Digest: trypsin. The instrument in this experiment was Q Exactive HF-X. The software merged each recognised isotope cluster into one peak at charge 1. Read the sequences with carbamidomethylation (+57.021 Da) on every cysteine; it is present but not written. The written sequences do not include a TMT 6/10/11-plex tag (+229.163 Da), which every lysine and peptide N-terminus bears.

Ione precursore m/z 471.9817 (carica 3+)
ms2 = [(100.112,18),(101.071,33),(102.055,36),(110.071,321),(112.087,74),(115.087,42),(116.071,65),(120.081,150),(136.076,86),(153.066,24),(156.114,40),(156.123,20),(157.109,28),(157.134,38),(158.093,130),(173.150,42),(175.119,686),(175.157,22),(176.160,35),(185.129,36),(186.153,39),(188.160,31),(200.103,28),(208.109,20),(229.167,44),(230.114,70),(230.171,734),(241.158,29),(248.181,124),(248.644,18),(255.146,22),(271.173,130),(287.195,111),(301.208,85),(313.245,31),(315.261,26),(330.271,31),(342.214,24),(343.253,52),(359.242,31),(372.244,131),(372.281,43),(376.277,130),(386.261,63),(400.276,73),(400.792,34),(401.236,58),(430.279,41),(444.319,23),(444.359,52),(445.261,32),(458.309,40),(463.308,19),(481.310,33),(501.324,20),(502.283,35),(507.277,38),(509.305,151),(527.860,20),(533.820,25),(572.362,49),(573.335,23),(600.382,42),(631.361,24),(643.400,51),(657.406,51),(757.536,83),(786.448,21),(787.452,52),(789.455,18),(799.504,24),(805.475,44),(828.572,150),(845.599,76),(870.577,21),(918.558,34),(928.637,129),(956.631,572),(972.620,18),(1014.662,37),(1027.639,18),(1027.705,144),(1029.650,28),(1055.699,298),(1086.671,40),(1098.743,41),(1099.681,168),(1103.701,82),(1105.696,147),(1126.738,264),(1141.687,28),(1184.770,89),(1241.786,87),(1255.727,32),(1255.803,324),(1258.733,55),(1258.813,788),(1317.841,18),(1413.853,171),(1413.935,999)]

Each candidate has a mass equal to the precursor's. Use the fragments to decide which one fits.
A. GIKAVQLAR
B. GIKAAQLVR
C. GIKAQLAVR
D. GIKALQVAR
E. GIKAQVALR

The answer is GIKAQVALR, option E.

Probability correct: 0.99
Ions assigned:
* 101.071 = Q immonium
* 112.087 = R-NH3 immonium
* 157.109 = y1-H2O
* 158.093 = y1-NH3
* 175.119 = y1
* 230.171 = cleaved tag
* 287.195 = b1
* 342.214 = y3-NH3
* 359.242 = y3
* 372.281 = a2
* 400.276 = b2
* 458.309 = y4
* 657.406 = y6
* 757.536 = b3
* 828.572 = b4
* 928.637 = a5
* 956.631 = b5
* 1014.662 = y7
* 1027.705 = a6
* 1055.699 = b6
* 1098.743 = a7
* 1126.738 = b7
* 1413.935 = parent